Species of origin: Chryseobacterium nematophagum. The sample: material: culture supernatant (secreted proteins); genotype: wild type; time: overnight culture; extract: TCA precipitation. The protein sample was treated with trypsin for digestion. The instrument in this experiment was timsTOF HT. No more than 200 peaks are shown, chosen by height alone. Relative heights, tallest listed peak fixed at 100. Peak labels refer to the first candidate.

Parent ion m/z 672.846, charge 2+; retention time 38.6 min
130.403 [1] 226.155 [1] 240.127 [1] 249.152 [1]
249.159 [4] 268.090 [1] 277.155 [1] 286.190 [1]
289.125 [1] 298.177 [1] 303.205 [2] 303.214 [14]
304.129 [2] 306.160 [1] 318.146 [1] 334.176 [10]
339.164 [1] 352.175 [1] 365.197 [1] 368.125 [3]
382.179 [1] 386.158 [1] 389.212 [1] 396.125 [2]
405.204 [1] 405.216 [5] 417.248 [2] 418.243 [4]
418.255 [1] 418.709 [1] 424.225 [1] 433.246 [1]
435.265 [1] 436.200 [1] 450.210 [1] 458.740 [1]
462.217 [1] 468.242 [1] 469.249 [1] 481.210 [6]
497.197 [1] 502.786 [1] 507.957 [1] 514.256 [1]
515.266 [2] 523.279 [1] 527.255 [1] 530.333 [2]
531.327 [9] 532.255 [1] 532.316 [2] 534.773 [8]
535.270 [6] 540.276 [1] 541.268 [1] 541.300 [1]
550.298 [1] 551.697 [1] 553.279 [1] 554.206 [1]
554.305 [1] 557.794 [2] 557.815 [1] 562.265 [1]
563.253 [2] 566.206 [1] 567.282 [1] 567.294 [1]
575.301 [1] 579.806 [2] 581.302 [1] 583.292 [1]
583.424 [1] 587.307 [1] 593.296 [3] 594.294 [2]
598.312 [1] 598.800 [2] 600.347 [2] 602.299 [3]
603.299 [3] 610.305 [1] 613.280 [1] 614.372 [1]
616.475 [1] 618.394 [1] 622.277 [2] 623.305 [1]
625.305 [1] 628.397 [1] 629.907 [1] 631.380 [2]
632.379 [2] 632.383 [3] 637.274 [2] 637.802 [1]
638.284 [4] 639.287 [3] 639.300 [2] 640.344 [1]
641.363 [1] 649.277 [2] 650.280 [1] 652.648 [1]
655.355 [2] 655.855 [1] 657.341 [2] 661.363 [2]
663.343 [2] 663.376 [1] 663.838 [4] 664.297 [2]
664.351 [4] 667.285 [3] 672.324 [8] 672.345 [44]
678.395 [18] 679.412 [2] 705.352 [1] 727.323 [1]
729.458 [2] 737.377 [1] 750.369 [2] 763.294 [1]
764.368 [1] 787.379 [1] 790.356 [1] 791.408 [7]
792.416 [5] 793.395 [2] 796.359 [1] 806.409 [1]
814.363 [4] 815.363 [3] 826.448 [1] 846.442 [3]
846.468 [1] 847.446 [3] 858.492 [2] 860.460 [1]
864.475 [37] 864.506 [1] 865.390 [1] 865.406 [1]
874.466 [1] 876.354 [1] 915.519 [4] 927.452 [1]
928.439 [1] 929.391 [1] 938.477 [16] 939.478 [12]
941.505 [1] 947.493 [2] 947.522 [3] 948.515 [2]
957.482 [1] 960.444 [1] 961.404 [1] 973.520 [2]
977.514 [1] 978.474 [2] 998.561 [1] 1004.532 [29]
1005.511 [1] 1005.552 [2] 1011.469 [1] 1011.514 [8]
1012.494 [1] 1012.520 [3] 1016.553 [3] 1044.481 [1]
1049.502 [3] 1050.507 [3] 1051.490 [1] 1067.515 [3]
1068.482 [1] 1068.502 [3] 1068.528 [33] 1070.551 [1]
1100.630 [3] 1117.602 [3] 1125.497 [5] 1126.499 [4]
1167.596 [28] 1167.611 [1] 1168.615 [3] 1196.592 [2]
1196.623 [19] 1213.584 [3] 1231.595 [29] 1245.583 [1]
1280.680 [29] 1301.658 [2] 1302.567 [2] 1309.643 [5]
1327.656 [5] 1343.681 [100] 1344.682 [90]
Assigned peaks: {"303.214": "y2", "418.243": "y3", "531.327": "y4", "678.395": "y5", "864.475": "y6", "1011.514": "y7", "1068.528": "y8", "534.773": "y8++", "1231.595": "y9", "277.155": "b2", "334.176": "b3", "481.210": "b4", "667.285": "b5", "814.363": "b6", "927.452": "b7", "286.190": "y2-NH3", "661.363": "y5-NH3", "846.468": "y6-H2O", "424.225": "y6-NH3++", "1004.532": "y8-CH4SO", "1051.490": "y8-NH3", "1167.596": "y9-CH4SO", "1213.584": "y9-H2O", "649.277": "b5-H2O", "796.359": "b6-H2O", "978.474": "b8-CH4SO", "249.159": "a2", "639.300": "a5", "663.838": "precursor-H2O++", "1344.682": "precursor", "368.125": "internal YGM(ox)", "554.206": "internal YGM(ox)W", "562.265": "internal WFID", "535.270": "y8++ isotope", "650.280": "b5-H2O isotope", "815.363": "b6 isotope", "1012.520": "y7 isotope"}
Candidate peptides:
- IYGM(ox)WFIDKR (prob. 0.99)
Modified residues: oxidation on M4; Calculated mass: 1343.6696 Da; Intensity explained: 44%; Bonds covered: 8 of 9; Observed mass: 1343.677 Da; Order taken from the database: K9-R10
Further peaks fit a co-eluting peptide: FKEFC(cam)TLLER (2+), giving b3 405.216, y3 417.248, y4 530.333, y5 631.380, y6 791.408, y7 938.477, y8 1067.515